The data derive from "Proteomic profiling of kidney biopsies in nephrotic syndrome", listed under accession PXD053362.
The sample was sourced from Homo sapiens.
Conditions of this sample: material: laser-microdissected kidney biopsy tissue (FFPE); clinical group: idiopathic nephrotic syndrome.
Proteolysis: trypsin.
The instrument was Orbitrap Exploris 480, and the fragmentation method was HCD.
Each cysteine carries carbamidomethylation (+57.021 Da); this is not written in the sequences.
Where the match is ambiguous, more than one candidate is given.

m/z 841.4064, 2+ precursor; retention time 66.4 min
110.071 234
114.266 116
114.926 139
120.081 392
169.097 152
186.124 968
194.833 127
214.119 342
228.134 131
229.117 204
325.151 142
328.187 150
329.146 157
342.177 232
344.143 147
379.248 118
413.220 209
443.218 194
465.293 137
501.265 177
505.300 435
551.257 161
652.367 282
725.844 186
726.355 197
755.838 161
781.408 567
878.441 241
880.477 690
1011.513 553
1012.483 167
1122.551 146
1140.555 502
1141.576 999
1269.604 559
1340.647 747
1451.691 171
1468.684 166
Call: none found